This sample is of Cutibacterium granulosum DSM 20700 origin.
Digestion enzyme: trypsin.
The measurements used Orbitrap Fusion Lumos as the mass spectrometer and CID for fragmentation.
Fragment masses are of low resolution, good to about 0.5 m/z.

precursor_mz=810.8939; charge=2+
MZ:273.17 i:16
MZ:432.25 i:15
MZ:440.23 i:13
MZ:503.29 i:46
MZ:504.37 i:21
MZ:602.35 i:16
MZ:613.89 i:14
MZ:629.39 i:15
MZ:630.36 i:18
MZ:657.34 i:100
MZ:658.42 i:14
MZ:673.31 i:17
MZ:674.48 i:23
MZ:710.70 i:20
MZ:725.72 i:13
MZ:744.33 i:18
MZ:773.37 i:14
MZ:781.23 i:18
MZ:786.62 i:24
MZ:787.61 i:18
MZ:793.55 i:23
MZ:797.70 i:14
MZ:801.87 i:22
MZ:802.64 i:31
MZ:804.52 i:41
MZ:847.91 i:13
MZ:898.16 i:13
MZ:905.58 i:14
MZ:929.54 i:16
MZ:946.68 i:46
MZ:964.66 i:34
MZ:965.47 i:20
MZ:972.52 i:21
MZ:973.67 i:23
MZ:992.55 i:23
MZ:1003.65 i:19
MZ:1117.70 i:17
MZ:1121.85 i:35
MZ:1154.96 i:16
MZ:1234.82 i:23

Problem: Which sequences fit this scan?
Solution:
* AEWIESTFPAWQR | 0.99

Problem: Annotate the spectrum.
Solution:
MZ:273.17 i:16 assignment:unknown
MZ:432.25 i:15 assignment:unknown
MZ:440.23 i:13 assignment:unknown
MZ:503.29 i:46 assignment:unknown
MZ:504.37 i:21 assignment:unknown
MZ:602.35 i:16 assignment:unknown
MZ:613.89 i:14 assignment:unknown
MZ:629.39 i:15 assignment:b5
MZ:630.36 i:18 assignment:unknown
MZ:657.34 i:100 assignment:y5
MZ:658.42 i:14 assignment:y5+i
MZ:673.31 i:17 assignment:unknown
MZ:674.48 i:23 assignment:unknown
MZ:710.70 i:20 assignment:unknown
MZ:725.72 i:13 assignment:unknown
MZ:744.33 i:18 assignment:unknown
MZ:773.37 i:14 assignment:unknown
MZ:781.23 i:18 assignment:unknown
MZ:786.62 i:24 assignment:unknown
MZ:787.61 i:18 assignment:unknown
MZ:793.55 i:23 assignment:unknown
MZ:797.70 i:14 assignment:unknown
MZ:801.87 i:22 assignment:parent-H2O(2+)
MZ:802.64 i:31 assignment:unknown
MZ:804.52 i:41 assignment:y6
MZ:847.91 i:13 assignment:unknown
MZ:898.16 i:13 assignment:unknown
MZ:905.58 i:14 assignment:y7
MZ:929.54 i:16 assignment:unknown
MZ:946.68 i:46 assignment:b8-H2O
MZ:964.66 i:34 assignment:b8
MZ:965.47 i:20 assignment:b8+i
MZ:972.52 i:21 assignment:unknown
MZ:973.67 i:23 assignment:unknown
MZ:992.55 i:23 assignment:y8
MZ:1003.65 i:19 assignment:unknown
MZ:1117.70 i:17 assignment:unknown
MZ:1121.85 i:35 assignment:y9
MZ:1154.96 i:16 assignment:unknown
MZ:1234.82 i:23 assignment:y10

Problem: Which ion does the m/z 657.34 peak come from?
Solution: For m/z 657.34, the assignment is y5: the last 5 residues (PAWQR), charge 1+.

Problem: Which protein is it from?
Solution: Putative hydrolase (H641_02177, U1GM97), residues 145 to 157 (other genes whose proteins hold it: 2).

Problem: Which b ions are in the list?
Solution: b5 and b8.